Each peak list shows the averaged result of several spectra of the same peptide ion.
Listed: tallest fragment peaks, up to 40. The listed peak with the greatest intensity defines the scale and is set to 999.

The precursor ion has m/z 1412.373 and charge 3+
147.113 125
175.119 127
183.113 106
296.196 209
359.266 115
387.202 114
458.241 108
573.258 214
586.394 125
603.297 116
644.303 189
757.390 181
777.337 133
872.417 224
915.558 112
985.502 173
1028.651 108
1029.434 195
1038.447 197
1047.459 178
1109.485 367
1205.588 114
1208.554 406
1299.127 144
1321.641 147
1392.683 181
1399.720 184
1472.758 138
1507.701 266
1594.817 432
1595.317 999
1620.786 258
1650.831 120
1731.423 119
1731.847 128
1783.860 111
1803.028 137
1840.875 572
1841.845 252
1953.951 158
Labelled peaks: {"y1": 147.113, "y3": 359.266, "y5": 586.394, "y8": 915.558, "y9": 1028.651, "y17": 1803.028, "y27++": 1472.758, "y29++": 1594.817, "b6": 603.297, "b11": 1047.459, "b2-H2O": 183.113, "b3-H2O": 296.196, "b11-H2O": 1029.434, "b23-NH3++": 1208.554, "y29++ isotope": 1595.317}
Possible sequences:
* VTLSSDGN(deam)GSQPFFDDEGNLTHIGVAGFETLLETVQVLVK - uncertain

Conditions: The specimen is from Escherichia coli. Ions fragmented via HCD.